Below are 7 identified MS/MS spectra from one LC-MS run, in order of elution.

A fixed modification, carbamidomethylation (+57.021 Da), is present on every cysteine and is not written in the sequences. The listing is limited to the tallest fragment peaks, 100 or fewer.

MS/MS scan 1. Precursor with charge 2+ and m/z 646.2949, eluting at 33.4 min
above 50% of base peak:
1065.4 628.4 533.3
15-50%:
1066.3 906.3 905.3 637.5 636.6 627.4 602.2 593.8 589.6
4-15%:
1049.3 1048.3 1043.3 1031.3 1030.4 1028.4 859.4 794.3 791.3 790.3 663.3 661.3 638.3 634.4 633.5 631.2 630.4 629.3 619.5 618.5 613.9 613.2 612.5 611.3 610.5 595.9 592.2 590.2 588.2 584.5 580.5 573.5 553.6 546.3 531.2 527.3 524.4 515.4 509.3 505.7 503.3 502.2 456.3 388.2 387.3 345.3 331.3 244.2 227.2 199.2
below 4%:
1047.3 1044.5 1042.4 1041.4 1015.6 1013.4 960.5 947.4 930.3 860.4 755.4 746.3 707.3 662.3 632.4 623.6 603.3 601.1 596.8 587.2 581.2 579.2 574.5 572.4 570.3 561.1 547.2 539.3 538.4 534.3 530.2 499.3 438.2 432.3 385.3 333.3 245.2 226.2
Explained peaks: 244.2: y2 | 345.3: y3 | 432.3: y4 | 546.3: y5 | 661.3: y6 | 790.3: y7 | 905.3: y8 | 1065.4: y9 | 533.3: y9^2+ | 589.6: y10^2+ | 227.2: b2 | 387.3: b3 | 502.2: b4 | 631.2: b5 | 746.3: b6 | 947.4: b8 | 1048.3: b9 | 1047.3: y9-H2O | 524.4: y9-H2O^2+ | 613.2: b5-H2O | 930.3: b8-NH3 | 1030.4: b9-H2O | 1031.3: b9-NH3 | 199.2: a2 | 637.5: precursor-H2O^2+ | 388.2: b3 iso1 | 547.2: y5 iso1 | 662.3: y6 iso1 | 791.3: y7 iso1 | 906.3: y8 iso1 | 1049.3: b9 iso1 | 1066.3: y9 iso1
Possible sequences:
#1 ILCDEDNSTPK, secure, 99%

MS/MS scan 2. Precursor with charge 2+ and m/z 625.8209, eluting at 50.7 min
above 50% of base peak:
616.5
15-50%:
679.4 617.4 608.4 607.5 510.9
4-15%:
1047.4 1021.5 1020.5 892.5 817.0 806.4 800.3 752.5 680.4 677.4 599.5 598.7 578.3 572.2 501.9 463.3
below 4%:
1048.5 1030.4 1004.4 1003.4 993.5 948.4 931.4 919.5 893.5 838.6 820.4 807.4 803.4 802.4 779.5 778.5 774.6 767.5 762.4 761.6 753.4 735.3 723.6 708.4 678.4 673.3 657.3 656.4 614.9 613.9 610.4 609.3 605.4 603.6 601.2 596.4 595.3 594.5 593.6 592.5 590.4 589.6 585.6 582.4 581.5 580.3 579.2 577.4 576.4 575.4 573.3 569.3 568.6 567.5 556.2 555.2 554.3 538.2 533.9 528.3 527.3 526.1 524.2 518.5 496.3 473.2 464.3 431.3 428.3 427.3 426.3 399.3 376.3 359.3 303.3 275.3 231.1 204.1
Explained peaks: 204.1: y2 | 431.3: y4 | 578.3: y5 | 679.4: y6 | 778.5: y7 | 892.5: y8 | 1020.5: y9 | 510.9: y9^2+ | 231.1: b2 | 572.2: b5 | 673.3: b6 | 948.4: b8 | 1047.4: b9 | 1003.4: y9-NH3 | 555.2: b5-NH3 | 616.5: precursor-H2O^2+ | 573.3: b5 iso1 | 579.2: y5 iso1 | 680.4: y6 iso1 | 779.5: y7 iso1 | 893.5: y8 iso1 | 1004.4: y9-NH3 iso1 | 1021.5: y9 iso1 | 1048.5: b9 iso1
Possible sequences:
#1 TEQNVTFQVGK, secure, 99%

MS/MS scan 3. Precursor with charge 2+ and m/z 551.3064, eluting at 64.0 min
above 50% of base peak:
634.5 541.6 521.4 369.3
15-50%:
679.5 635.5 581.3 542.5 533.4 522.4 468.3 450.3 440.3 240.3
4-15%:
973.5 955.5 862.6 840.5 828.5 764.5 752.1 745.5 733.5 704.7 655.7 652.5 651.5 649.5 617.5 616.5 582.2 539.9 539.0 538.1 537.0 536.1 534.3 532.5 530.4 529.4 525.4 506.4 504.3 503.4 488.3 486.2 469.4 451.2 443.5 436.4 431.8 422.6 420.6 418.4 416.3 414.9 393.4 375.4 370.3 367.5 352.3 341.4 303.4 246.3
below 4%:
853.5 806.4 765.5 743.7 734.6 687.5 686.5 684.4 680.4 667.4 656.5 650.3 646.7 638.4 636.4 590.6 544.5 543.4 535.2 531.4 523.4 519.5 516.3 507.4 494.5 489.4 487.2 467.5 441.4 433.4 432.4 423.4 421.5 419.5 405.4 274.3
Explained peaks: 303.4: y2 | 450.3: y3 | 521.4: y4 | 634.5: y5 | 733.5: y6 | 367.5: y6^2+ | 862.6: y7 | 240.3: b2 | 369.3: b3 | 468.3: b4 | 581.3: b5 | 652.5: b6 | 955.5: b8 | 352.3: b3-NH3 | 440.3: a4 | 370.3: b3 iso1 | 451.2: y3 iso1 | 469.4: b4 iso1 | 522.4: y4 iso1 | 582.2: b5 iso1 | 734.6: y6 iso1
Possible sequences:
#1 [-17.0265]-QQEVIAFRK, secure, 99%

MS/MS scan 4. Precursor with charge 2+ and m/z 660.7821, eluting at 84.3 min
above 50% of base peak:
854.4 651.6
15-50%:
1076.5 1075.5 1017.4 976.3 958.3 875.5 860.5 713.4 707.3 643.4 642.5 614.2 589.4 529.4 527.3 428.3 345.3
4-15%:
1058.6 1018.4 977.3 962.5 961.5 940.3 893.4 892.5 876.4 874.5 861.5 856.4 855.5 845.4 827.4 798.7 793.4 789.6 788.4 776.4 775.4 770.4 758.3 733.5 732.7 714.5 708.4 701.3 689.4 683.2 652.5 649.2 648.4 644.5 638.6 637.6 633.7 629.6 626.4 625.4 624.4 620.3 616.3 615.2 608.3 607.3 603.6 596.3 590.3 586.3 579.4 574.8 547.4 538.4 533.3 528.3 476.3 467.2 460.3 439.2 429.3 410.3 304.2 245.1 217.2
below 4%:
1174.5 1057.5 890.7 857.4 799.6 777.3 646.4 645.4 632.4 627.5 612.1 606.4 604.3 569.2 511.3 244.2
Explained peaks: 345.3: y3 | 476.3: y4 | 533.3: y5 | 620.3: y6 | 707.3: y7 | 854.4: y8 | 1017.4: y9 | 304.2: b3 | 467.2: b4 | 614.2: b5 | 701.3: b6 | 788.4: b7 | 845.4: b8 | 976.3: b9 | 1174.5: b11 | 689.4: y7-H2O | 596.3: b5-H2O | 770.4: b7-H2O | 827.4: b8-H2O | 958.3: b9-H2O | 439.2: a4 | 586.3: a5 | 651.6: precursor-H2O^2+ | 615.2: b5 iso1 | 708.4: y7 iso1 | 855.5: y8 iso1 | 977.3: b9 iso1 | 1018.4: y9 iso1
Possible sequences:
#1 DGMYFSSGMPTK, secure, 99%

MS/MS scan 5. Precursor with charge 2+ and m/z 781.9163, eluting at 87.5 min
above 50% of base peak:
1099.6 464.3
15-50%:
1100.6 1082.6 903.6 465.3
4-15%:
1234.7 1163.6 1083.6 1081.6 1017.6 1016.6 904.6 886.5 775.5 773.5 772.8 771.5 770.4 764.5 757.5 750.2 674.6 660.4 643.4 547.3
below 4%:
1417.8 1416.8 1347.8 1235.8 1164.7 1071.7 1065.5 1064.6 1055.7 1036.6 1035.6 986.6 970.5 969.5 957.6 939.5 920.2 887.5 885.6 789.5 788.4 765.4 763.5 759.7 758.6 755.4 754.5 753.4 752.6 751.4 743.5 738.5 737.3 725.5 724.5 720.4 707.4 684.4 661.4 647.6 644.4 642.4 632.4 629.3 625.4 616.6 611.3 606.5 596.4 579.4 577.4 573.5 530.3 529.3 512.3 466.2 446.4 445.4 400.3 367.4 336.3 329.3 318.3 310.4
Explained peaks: 464.3: y4 | 577.4: y5 | 775.5: y7 | 903.6: y8 | 1016.6: y9 | 1163.6: y10 | 1234.7: y11 | 674.6: y12^2+ | 329.3: b3 | 547.3: b5 | 660.4: b6 | 788.4: b7 | 1099.6: b10 | 446.4: y4-H2O | 757.5: y7-H2O | 886.5: y8-NH3 | 529.3: b5-H2O | 642.4: b6-H2O | 643.4: b6-NH3 | 770.4: b7-H2O | 1081.6: b10-H2O | 1082.6: b10-NH3 | 772.8: precursor-H2O^2+ | 465.3: y4 iso1 | 644.4: b6-NH3 iso1 | 758.6: y7-H2O iso1 | 789.5: b7 iso1 | 887.5: y8-NH3 iso1 | 904.6: y8 iso1 | 1017.6: y9 iso1 | 1083.6: b10-NH3 iso1 | 1100.6: b10 iso1 | 1164.7: y10 iso1
Possible sequences:
#1 TNLAM[+15.9949]IQPTIPGYK, secure, 99%

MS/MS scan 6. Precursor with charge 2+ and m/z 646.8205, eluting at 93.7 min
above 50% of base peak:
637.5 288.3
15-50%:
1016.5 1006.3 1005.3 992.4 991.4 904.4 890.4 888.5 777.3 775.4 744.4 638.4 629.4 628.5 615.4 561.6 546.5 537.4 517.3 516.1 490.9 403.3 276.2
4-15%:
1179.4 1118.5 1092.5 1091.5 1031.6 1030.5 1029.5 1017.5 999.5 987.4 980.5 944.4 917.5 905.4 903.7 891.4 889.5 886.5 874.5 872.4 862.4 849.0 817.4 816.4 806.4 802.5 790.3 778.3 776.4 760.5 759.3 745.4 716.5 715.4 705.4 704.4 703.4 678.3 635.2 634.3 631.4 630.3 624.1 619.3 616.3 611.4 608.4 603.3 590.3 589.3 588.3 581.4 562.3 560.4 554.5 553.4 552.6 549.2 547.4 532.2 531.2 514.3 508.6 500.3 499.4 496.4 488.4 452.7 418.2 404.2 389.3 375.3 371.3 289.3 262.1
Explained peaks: 288.3: y2 | 403.3: y3 | 516.1: y4 | 615.4: y5 | 744.4: y6 | 904.4: y7 | 991.4: y8 | 561.6: y9^2+ | 1179.4: y10 | 590.3: y10^2+ | 549.2: b5 | 678.3: b6 | 777.3: b7 | 890.4: b8 | 1005.3: b9 | 1118.5: b10 | 886.5: y7-H2O | 531.2: b5-H2O | 759.3: b7-H2O | 872.4: b8-H2O | 987.4: b9-H2O | 862.4: a8 | 637.5: precursor-H2O^2+ | 404.2: y3 iso1 | 517.3: y4 iso1 | 616.3: y5 iso1 | 745.4: y6 iso1 | 760.5: b7-H2O iso1 | 778.3: b7 iso1 | 891.4: b8 iso1 | 905.4: y7 iso1 | 992.4: y8 iso1 | 1006.3: b9 iso1
Possible sequences:
#1 LGMSCEVIDLR, secure, 99%

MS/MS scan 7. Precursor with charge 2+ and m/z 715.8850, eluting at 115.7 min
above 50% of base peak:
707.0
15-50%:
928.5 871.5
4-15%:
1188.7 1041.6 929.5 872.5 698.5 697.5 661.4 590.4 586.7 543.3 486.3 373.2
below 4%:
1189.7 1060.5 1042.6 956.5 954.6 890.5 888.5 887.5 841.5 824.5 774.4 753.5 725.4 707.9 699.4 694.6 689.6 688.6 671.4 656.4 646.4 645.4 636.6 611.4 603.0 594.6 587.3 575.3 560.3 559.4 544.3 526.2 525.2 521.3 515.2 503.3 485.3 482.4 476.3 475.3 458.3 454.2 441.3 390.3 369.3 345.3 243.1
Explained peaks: 590.4: y5 | 661.4: y6 | 774.4: y7 | 871.5: y8 | 928.5: y9 | 1188.7: y11 | 390.3: b3 | 503.3: b4 | 560.3: b5 | 345.3: y3-NH3 | 458.3: y4-NH3 | 373.2: b3-NH3 | 486.3: b4-NH3 | 543.3: b5-NH3 | 753.5: b7-NH3 | 824.5: b8-NH3 | 707.0: precursor-H2O^2+ | 544.3: b5-NH3 iso1 | 872.5: y8 iso1 | 929.5: y9 iso1 | 1189.7: y11 iso1
Possible sequences:
#1 QNFLGPLADLQSK, secure, 99%

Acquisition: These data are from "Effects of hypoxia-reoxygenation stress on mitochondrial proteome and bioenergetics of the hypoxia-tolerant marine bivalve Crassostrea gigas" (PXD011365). The origin of the sample is Magallana gigas. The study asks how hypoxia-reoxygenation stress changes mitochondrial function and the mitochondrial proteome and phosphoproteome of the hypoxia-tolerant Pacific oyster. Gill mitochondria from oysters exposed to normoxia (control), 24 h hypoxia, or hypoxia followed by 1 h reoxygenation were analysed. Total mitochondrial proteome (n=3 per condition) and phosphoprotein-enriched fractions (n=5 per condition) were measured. Sample details: material: gill mitochondria; extract: phosphoprotein-enriched mitochondrial proteins. Proteolysis was carried out with trypsin. Fragmentation mode: CID. Fragment masses are of low resolution, good to about 0.5 m/z.